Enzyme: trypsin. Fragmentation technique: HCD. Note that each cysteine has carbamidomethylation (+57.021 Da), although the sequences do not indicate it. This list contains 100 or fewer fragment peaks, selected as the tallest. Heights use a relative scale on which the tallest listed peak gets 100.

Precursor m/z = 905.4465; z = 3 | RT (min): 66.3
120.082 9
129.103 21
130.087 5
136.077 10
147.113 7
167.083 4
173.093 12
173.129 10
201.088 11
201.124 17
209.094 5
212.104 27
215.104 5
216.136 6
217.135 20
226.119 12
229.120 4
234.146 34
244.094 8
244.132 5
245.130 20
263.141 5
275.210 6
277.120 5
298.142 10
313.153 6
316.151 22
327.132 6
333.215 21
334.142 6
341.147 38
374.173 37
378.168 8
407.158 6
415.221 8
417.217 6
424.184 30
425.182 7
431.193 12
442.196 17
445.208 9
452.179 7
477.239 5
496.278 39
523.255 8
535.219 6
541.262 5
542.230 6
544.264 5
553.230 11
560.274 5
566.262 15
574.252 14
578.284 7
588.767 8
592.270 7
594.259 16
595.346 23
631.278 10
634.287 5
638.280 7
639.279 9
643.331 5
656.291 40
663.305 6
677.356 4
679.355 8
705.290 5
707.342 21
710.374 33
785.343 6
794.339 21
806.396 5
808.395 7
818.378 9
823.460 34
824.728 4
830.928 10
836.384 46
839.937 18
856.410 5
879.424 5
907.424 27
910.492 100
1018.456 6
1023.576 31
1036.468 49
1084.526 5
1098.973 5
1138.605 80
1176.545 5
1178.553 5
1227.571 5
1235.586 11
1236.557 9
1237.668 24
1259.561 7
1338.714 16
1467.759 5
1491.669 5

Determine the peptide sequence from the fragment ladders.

Converting the precursor at m/z 905.4465 (3+) to neutral mass gives 2713.318 Da.

Here is the y series, read from the C-terminus and starting from water plus a proton (19.018):
y1 147.113: +128.095 = K
y2 234.146: +87.033 = S
y3 333.215: +99.069 = V
y4 496.278: +163.063 = Y
y5 595.346: +99.068 = V
y6 710.374: +115.028 = D
y7 823.460: +113.086 = L/I
y8 910.492: +87.032 = S
y9 1023.576: +113.084 = L/I
y10 1138.605: +115.029 = D
y11 1237.668: +99.063 = V
y12 1338.714: +101.046 = T
y13 1467.759: +129.045 = E
Spacing between the final y ion and MH+: 1246.57 = a gap of unknown composition

b ions, from the N-terminus, starting at a proton (1.007):
b2 201.088: +200.081 = a mass that would fit A + E
b3 298.142: +97.054 = P
b4 445.208: +147.066 = F
b5 574.252: +129.044 = E
b6 631.278: +57.026 = G
b7 794.339: +163.061 = Y
b8 907.424: +113.085 = L/I
b9 1036.468: +129.044 = E

The complement of y 1467.759 lies 211.11 from b 1036.468: a mass that would fit N + P

These steps get as far as <200.081>PFEGYLE<211.11>ETVDLSLDVYVSK, leaving the gaps open. L = Leu or Ile.

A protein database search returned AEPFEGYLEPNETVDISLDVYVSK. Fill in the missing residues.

200.081: AE, 200.080 by calculation
211.11: PN, 211.096 by calculation
Its calculated mass is 2713.301 Da, and the precursor gives 2713.318.

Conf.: confident
Matched peaks: 120.082 (imm(F)), 129.103 (y1-H2O), 130.087 (y1-NH3), 136.077 (imm(Y)), 147.113 (y1), 173.093 (a2), 173.129 (internal TV-CO), 201.088 (b2), 201.124 (internal TV), 212.104 (internal PN), 215.104 (internal VD), 216.136 (y2-H2O), 217.135 (internal PF-CO), 229.120 (internal DI), 234.146 (y2), 244.094 (internal NE), 245.130 (internal PF), 263.141 (internal VY), 277.120 (internal FE), 298.142 (b3), 316.151 (internal TVD), 333.215 (y3), 334.142 (internal FEG), 341.147 (internal EPN), 374.173 (internal EPF), 378.168 (internal DVY), 415.221 (internal VDIS), 417.217 (a4), 431.193 (internal PFEG), 442.196 (internal PNET), 445.208 (b4), 477.239 (internal DVYV), 496.278 (y4), 541.262 (internal PNETV), 574.252 (b5), 594.259 (internal PFEGY), 595.346 (y5), 631.278 (b6), 656.291 (internal PNETVD), 707.342 (internal PFEGYL), 710.374 (y6), 794.339 (b7), 806.396 (y21 3+), 823.460 (y7), 830.928 (y15-H2O 2+), 839.937 (y15 2+), 879.424 (a8), 907.424 (b8), 910.492 (y8), 1018.456 (b9-H2O), 1023.576 (y9), 1036.468 (b9), 1138.605 (y10), 1237.668 (y11), 1338.714 (y12), 1467.759 (y13)